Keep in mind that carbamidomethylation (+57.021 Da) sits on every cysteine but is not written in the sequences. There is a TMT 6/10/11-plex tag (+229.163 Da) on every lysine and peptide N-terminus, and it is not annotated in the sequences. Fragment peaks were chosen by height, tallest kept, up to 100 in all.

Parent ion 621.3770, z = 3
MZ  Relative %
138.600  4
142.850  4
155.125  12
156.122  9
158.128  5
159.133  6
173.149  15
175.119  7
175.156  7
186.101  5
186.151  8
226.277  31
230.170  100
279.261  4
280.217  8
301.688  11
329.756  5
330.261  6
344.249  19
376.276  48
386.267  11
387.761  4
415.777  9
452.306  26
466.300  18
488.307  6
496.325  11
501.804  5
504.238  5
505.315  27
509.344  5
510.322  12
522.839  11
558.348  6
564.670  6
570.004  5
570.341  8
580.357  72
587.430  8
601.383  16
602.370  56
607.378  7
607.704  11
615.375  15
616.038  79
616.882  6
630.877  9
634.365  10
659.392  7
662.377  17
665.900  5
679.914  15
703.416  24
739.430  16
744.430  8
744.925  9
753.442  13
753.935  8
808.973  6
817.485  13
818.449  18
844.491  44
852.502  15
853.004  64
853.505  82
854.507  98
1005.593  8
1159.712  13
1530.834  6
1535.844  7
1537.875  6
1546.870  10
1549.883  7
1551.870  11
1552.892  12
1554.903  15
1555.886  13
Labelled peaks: intact tag at 230.170, y3^2 at 301.688, y1 at 376.276, b4^2 at 415.777, b5^2 at 466.300, y2 at 505.315, b6^2 at 522.839, b7^2 at 580.357, b1 at 587.430, y3 at 602.370, prec-H2O^3 at 615.375, b8^2 at 630.877, y4 at 703.416, y5 at 818.449, b7 at 1159.712
Sequences that fit:
* KVSGTLDTPEK [99%]
Mods: only the fixed ones
Chemical formula: C74[13C]12H147N16[15N]3O25
Calculated monoisotopic mass: 1861.1129 Da
Source protein: MKI67 FHA domain-interacting nucleolar phosphoprotein (NIFK, Q9BYG3)
Taxon: Homo sapiens
Order not fixed by the main ion series: V2-G4

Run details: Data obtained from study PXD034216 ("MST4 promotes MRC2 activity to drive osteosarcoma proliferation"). Derived from Homo sapiens. Sample details: strain: SaOS-2; material: osteosarcoma cells; tmt mix: MST4 overexpression and empty vector control, three replicates each. For digestion, trypsin was used. The instrument was Orbitrap Fusion, and the fragmentation method was HCD.